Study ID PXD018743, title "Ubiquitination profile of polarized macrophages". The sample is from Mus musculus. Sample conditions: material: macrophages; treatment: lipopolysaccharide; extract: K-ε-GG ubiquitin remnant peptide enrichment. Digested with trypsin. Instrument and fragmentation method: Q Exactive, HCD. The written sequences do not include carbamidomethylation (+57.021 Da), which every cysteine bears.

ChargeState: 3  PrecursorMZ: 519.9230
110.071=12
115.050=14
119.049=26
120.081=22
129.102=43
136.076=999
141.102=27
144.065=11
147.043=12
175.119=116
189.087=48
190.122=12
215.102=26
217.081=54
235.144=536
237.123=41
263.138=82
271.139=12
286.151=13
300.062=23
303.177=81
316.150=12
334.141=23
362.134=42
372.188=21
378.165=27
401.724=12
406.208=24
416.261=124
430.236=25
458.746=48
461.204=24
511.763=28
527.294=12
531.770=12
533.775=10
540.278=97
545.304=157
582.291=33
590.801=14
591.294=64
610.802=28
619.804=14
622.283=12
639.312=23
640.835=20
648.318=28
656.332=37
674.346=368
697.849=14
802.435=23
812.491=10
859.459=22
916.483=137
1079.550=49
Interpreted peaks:
  136.08 imm Y
  175.12 y1
  189.09 internal-DT-CO
  215.10 internal-VD
  217.08 internal-DT
  235.14 a2
  263.14 b2
  286.15 y2-NH3
  303.18 y2
  316.15 internal-VDT
  372.19 internal-K[+114.0429]E
  378.17 b3
  406.21 internal-YK[+114.0429]
  416.26 y3
  458.75 y6++
  461.20 b4-H2O
  527.29 y4-H2O
  540.28 y7++
  545.30 y4
  582.29 y8-NH3++
  590.80 y8++
  622.28 internal-DTYK[+114.0429]
  639.31 y9-H2O++
  648.32 y9++
  656.33 y5-H2O
  674.35 y5
  697.85 y10++
  916.48 y6
  1079.55 y7
Plausible peptides:
* YVDTYK[+114.0429]EELQR (prob. 99%)
Calculated mass: 1556.7471 Da
Error: +0.1 ppm
Intensity explained: 85%
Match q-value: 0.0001
Protein: Torsin-3A (Tor3a, Q9ER38)
Protein's organism: Mus musculus
Neutral mass: 1556.747 Da